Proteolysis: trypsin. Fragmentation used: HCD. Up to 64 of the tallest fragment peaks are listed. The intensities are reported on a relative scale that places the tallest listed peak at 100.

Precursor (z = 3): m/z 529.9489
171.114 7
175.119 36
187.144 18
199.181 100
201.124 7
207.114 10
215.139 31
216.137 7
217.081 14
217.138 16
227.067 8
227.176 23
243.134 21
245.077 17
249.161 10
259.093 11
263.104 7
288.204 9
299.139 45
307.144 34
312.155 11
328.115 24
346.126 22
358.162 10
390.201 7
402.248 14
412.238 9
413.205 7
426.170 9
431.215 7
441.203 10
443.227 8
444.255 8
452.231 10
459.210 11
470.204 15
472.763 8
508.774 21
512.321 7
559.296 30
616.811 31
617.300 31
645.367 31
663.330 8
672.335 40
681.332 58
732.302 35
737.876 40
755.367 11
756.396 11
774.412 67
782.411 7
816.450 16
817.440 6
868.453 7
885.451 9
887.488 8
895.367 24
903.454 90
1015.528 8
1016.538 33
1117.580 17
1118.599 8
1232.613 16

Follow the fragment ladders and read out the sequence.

The 3+ precursor ion, m/z 529.9489, has neutral mass 1586.825 Da.

The y series goes from the C-terminus, and its starting value is water plus a proton (19.018):
y1 175.119: +156.101 = R
y2 288.204: +113.085 = L/I
y3 402.248: +114.044 = N
y5 645.367: +243.119 = a mass that would fit D + K, or G + W, or R + S
y6 774.412: +129.045 = E
y7 903.454: +129.042 = E
y8 1016.538: +113.084 = L/I
y9 1117.580: +101.042 = T
y10 1232.613: +115.033 = D
Remainder from the last y ion to MH+: 355.22 = an unread stretch

Result: <gap 355.22>DTLEE<gap 243.119>NLR, incomplete where a mass is shown. L = Leu or Ile.

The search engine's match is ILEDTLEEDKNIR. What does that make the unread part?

ILE accounts for the 355.22 gap (calc. 355.211).
DK accounts for the 243.119 gap (calc. 243.122).
The peptide's calculated mass is 1586.815 Da.

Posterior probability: 0.99
Annotated peaks:
- 175.119: y1 +R
- 288.204: y2 +I
- 402.248: y3 +N
- 645.367: y5 +DK
- 774.412: y6 +E
- 903.454: y7 +E
- 452.231: y7++
- 1016.538: y8 +L
- 508.774: y8++
- 1117.580: y9 +T
- 559.296: y9++
- 1232.613: y10 +D
- 616.811: y10++
- 681.332: y11++ +E
- 737.876: y12++ +L
- 227.176: b2 +IL
- 756.396: y6-H2O
- 885.451: y7-H2O
- 443.227: y7-H2O++
- 199.181: a2
- 187.144: int(TL-CO)
- 215.139: int(TL)
- 217.081: int(DT)
- 227.067: int(ED-H2O)
- 243.134: int(LE)
- 245.077: int(ED)
- 259.093: int(EE)
- 328.115: int(EDT-H2O)
- 346.126: int(EDT)
- 358.162: int(LED)
- 459.210: int(LEDT)